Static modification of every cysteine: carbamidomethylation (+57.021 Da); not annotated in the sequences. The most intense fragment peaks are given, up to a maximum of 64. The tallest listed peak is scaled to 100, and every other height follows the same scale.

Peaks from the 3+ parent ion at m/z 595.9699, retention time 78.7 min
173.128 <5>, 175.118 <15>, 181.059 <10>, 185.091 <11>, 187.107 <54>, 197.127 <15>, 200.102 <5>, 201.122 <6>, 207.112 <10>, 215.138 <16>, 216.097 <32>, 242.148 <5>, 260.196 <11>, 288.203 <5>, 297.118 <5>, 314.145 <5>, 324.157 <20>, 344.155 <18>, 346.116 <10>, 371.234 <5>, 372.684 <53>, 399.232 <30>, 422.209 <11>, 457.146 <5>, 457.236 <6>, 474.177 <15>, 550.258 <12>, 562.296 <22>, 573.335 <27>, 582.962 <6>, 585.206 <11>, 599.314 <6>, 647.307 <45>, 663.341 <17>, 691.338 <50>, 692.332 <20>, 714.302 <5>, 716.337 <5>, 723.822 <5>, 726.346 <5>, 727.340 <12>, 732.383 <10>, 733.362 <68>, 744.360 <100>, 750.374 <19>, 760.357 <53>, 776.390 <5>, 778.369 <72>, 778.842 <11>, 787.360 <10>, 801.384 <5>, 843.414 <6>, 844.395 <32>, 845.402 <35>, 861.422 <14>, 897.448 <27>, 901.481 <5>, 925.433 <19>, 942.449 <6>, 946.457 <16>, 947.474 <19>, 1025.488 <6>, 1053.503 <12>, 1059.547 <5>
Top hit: SQQIAAQLTTPPSSNSR - 90%
Share of listed intensity explained: 32%
Backbone bonds with an ion: 11 of 16
Protein match: Synaptopodin (Synpo, Q8CC35)
Protein positions: 147-163
Neutral mass: 1784.888 Da
Residues the ladder does not order: S1-Q2, S13-S16
Marked peaks:
| m/z | ion |
|---|---|
| 175.118 | y1 |
| 216.097 | b2 |
| 324.157 | y6^2 |
| 344.155 | b3 |
| 372.684 | y7^2 |
| 457.236 | b4 |
| 550.258 | y5 |
| 599.314 | b6 |
| 647.307 | y6 |
| 726.346 | y7-18 |
| 727.340 | y7-17 |
| 744.360 | y7 |
| 845.402 | y8 |
| 946.457 | y9 |
| 1059.547 | y10 |

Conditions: The analysed material came from Mus musculus. The sample: strain: conditionally immortalized mouse podocyte line; material: differentiated podocytes (cultured cells); treatment: dasatinib; dose: 2 µM; time: 1 h treatment; extract: phosphotyrosine immunoprecipitation, in-gel trypsin digest. For digestion, trypsin was used. For these measurements the instrument was Q Exactive.